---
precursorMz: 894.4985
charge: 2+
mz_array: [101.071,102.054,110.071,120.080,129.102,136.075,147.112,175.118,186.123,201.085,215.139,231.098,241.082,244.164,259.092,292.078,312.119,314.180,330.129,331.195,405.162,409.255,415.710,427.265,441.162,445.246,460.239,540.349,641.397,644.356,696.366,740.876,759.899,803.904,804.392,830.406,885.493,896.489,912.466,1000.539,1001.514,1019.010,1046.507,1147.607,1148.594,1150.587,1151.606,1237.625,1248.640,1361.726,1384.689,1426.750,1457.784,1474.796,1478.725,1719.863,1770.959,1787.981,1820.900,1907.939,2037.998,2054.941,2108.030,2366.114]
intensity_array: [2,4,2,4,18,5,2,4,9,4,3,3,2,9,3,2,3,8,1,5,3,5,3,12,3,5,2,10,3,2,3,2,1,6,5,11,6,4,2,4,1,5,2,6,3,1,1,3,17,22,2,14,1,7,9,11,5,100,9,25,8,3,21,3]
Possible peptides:
1) AGGKILTFDQLALESPK | 0.99
Modified residues: none; Monoisotopic mass: 1786.9829 Da; Precursor mass error: -0.3 ppm; Bond coverage: 11 of 16; Taxon: Mus musculus; Precursor neutral mass: 1786.982 Da
Assignments:
  101.07 a2
  102.05 E immonium
  120.08 F immonium
  129.10 y1-H2O
  147.11 y1
  244.16 y2
  314.18 b4
  331.20 y3
  409.26 b5-H2O
  427.27 b5
  460.24 y4
  540.35 b6
  641.40 b7
  644.36 y6
  885.49 y8
  1000.54 y9
  1147.61 y10
  1248.64 y11
  1361.73 y12
  1457.78 b14
  1474.80 y13
  1787.98 precursor

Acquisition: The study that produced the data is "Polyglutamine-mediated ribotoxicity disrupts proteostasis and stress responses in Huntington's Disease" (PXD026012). Organisms in this study: Homo sapiens and Mus musculus. Polysome or detergent-resistant aggregate proteins precipitated with methanol-chloroform, reduced, alkylated and trypsin digested in urea. Peptides were separated by nanoLC on a C18 EASY-Spray column and analysed by data-dependent MS/MS on a Q Exactive Plus or Orbitrap Elite. Conditions of this sample: method: HCD, Orbitrap MS/MS peak list (MaxQuant). Cleavage enzyme: trypsin. Where isotope peaks gave a fragment's charge, it was converted to its singly charged m/z.